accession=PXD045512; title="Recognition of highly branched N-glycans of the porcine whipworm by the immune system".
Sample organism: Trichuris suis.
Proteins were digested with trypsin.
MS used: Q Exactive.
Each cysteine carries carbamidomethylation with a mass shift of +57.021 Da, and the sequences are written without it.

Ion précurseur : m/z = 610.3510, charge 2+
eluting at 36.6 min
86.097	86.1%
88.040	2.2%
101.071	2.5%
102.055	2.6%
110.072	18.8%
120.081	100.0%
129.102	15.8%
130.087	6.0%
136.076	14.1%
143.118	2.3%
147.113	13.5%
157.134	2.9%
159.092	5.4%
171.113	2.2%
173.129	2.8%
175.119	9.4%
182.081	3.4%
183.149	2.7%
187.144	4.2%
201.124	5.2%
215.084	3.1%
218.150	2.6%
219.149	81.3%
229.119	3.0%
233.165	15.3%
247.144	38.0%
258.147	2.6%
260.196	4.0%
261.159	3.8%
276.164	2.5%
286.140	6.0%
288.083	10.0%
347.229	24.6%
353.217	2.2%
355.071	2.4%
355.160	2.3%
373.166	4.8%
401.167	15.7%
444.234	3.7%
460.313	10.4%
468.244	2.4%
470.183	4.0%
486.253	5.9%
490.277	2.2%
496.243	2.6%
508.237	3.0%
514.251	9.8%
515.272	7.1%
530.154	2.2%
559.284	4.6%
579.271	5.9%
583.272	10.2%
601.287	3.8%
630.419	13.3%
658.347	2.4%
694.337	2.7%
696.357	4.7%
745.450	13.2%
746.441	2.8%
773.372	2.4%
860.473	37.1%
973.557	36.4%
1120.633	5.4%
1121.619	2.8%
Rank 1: VFIDDGLISLK
Match confidence: 0.99
PTMs: none
Formula: C57H94N12O17
Monoisotopic mass: 1218.6860 Da
Precursor error: +1.2 ppm
Explained intensity: 76%
Backbone bonds with an ion: 9 of 10
Order taken from the database: G6-L7
Marked peaks:
86.10,imm(L/I)
88.04,imm(D)
120.08,imm(F)
129.10,y1-H2O
130.09,y1-NH3
143.12,internal GL-CO
147.11,y1
171.11,internal GL
173.13,internal IS-CO
201.12,internal IS
219.15,a2
229.12,internal ID
233.17,internal FI-CO
247.14,b2
260.20,y2
261.16,internal FI
286.14,internal DGL
288.08,internal DDG
347.23,y3
401.17,internal IDDG
460.31,y4
630.42,y6
745.45,y7
860.47,y8
973.56,y9
1120.63,y10